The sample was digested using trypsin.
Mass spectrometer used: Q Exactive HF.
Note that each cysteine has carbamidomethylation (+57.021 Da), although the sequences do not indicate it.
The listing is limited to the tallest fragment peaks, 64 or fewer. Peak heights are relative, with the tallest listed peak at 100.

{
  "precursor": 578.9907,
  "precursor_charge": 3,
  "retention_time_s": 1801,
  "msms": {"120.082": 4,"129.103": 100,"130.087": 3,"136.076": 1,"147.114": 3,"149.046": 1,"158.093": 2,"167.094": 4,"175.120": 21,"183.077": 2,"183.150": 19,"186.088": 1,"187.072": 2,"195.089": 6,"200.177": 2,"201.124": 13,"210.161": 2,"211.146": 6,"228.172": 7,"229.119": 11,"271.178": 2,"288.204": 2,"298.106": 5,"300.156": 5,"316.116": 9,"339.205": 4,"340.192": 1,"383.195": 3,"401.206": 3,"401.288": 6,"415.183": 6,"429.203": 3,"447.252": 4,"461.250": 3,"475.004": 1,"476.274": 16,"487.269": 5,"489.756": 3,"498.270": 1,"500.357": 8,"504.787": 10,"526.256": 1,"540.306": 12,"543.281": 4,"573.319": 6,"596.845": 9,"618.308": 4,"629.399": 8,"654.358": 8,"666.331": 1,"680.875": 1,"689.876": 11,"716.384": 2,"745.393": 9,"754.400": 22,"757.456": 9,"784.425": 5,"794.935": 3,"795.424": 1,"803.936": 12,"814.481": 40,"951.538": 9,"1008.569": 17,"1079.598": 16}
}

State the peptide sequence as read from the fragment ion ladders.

Precursor (3+) at m/z 578.9907: neutral mass 1733.950 Da.

The y series goes from the C-terminus, and its starting value is water plus a proton (19.018):
y1 175.120: +156.102 = R
y2 288.204: +113.084 = L/I
y3 401.288: +113.084 = L/I
y4 500.357: +99.069 = V
y5 629.399: +129.042 = E
y6 757.456: +128.057 = Q
y7 814.481: +57.025 = G
y8 951.538: +137.057 = H
y9 1008.569: +57.031 = G
y10 1079.598: +71.029 = A
End of the y ladder to MH+: 655.36 = a gap of unknown composition

b ions in order from the N-terminus, measured from a proton (1.007):
b2 228.172: +227.165 = a gap that could be K + V
b? 543.281: +315.109 = a gap that could be E + W
b? 784.425: +241.144 = a gap that could be L/I + Q

Joining the ladders at b 543.281 and y 1079.598: 113.09 = L/I

What the steps support is [227.165 Da][315.109 Da]LAGHGQEVLLR; they leave the rest open. Read L as L or I.

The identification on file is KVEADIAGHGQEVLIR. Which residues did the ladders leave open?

KV accounts for the 227.165 gap (calc. 227.163).
EAD accounts for the 315.109 gap (calc. 315.107).
Peptide mass: 1733.942 Da (calculated).

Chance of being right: 99%
Fragment matches: 175.12 is y1; 288.20 is y2; 401.29 is y3; 500.36 is y4; 629.40 is y5; 757.46 is y6; 814.48 is y7; 951.54 is y8; 476.27 is y8++; 1008.57 is y9; 504.79 is y9++; 1079.60 is y10; 540.31 is y10++; 596.85 is y11++; 654.36 is y12++; 689.88 is y13++; 754.40 is y14++; 803.94 is y15++; 228.17 is b2; 543.28 is b5; 784.43 is b8; 461.25 is b9++; 489.76 is b10++; 618.31 is b12++; 158.09 is y1-NH3; 271.18 is y2-NH3; 680.88 is y13-H2O++; 745.39 is y14-H2O++; 794.94 is y15-H2O++; 795.42 is y15-NH3++; 210.16 is b2-H2O; 211.15 is b2-NH3; 339.21 is b3-H2O; 340.19 is b3-NH3; 526.26 is b5-NH3; 200.18 is a2; 573.32 is p-NH3+++; 167.09 is int GH-CO; 186.09 is int GQ; 187.07 is int AD; 195.09 is int GH; 201.12 is int VE-CO; 229.12 is int VE; 298.11 is int EAD-H2O; 300.16 is int VEA; 316.12 is int EAD; 415.18 is int VEAD; 429.20 is int EADI